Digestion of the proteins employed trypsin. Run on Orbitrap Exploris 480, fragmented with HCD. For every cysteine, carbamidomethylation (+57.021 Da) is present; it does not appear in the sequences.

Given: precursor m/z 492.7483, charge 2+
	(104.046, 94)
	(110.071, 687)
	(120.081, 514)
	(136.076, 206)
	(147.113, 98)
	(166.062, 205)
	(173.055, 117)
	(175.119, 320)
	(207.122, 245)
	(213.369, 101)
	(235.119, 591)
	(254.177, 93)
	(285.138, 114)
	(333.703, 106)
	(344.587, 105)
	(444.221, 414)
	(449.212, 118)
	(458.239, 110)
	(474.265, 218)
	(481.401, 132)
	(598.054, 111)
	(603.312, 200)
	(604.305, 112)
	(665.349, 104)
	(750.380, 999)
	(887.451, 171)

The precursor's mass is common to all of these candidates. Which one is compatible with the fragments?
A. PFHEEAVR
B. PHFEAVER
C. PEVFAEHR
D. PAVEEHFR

Option B: PHFEAVER.

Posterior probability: 99%
Peak annotations: y1+ = 175.119, y4+ = 474.265, y5+ = 603.312, y6+ = 750.380, y7+ = 887.451, y7++ = 444.221, b2+ = 235.119, a2+ = 207.122, internal HF = 285.138, immonium H = 110.071, immonium F = 120.081